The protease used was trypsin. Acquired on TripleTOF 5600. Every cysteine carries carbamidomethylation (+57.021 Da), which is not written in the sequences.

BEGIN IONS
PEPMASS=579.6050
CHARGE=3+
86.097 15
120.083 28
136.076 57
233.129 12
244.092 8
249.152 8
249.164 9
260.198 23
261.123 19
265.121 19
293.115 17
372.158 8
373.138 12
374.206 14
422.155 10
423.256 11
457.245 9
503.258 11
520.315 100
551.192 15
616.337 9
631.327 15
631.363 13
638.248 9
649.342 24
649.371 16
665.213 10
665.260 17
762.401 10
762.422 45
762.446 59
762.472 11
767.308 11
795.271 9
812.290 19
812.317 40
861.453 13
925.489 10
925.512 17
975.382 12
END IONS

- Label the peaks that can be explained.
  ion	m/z
immonium L/I	86.097
immonium F	120.083
immonium Y	136.076
int. PY-28	233.129
int. EN	244.092
y(2)	260.198
int. PY	261.123
a(2)	265.121
b(2)	293.115
int. EEN	373.138
b(3)	422.155
y(3)	423.256
y(4)	520.315
b(4)	551.192
y(6)	762.446
b(6)-17	795.271
b(6)	812.317
y(7)	925.512
b(7)	975.382

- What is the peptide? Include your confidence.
  YEEENFYLEPYLK
Confidence in the match: 99%

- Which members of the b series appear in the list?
  b2, b3, b4, b6 and b7.

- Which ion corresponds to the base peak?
  The signal at m/z 520.315 corresponds to y(4), namely the last 4 residues (PYLK), charge 1+.